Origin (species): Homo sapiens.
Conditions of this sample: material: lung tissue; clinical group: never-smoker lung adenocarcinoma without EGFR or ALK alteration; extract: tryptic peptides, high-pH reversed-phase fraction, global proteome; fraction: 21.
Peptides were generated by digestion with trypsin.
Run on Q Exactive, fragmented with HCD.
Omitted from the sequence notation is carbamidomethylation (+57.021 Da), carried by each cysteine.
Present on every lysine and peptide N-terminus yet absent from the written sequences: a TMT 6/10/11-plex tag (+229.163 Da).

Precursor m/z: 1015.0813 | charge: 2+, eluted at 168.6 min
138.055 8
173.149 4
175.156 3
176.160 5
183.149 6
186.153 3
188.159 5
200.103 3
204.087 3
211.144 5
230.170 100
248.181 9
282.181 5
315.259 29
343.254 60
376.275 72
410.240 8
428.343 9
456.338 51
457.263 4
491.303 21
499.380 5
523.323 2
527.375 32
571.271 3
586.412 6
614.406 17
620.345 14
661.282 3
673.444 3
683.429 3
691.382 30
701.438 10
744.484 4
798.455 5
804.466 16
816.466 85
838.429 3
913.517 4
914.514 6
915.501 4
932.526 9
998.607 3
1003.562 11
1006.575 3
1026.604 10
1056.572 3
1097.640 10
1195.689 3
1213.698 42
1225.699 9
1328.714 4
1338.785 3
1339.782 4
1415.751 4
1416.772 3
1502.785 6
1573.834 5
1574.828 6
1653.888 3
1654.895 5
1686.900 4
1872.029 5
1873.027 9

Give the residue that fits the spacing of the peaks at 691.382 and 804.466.
Difference 113.084, in line with leucine or isoleucine (L/I) (residue mass 113.084).

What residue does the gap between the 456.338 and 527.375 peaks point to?
Here the gap is 71.037, a match for alanine (A) with its residue mass of 71.037.

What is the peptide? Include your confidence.
LLASSDPLAQIAEDK, 99%

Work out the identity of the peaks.
183.149: int. PL-CO; 200.103: int. AQ; 211.144: int. PL; 230.170: whole tag; 282.181: int. PLA; 315.259: a(1); 343.254: b(1); 376.275: y(1); 410.240: int. PLAQ; 428.343: a(2); 456.338: b(2); 491.303: y(2); 499.380: a(3); 523.323: int. PLAQI; 527.375: b(3); 586.412: a(4); 614.406: b(4); 620.345: y(3); 673.444: a(5); 683.429: b(5)-H2O; 691.382: y(4); 701.438: b(5); 798.455: b(6)-H2O; 804.466: y(5); 816.466: b(6); 913.517: b(7); 914.514: y(6)-H2O; 915.501: y(6)-NH3; 932.526: y(6); 998.607: a(8); 1003.562: y(7); 1006.575: precursor-NH3++; 1026.604: b(8); 1097.640: b(9); 1195.689: y(9)-H2O; 1213.698: y(9); 1225.699: b(10); 1328.714: y(10); 1338.785: b(11); 1339.782: b(11) 13C; 1415.751: y(11); 1502.785: y(12); 1573.834: y(13); 1574.828: y(13) 13C; 1653.888: b(14); 1654.895: b(14) 13C; 1686.900: y(14)

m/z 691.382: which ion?
m/z: 691.382 | Ion: y(4) | Description: the last 4 residues (AEDK), charge 1+

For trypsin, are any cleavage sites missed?
It has none.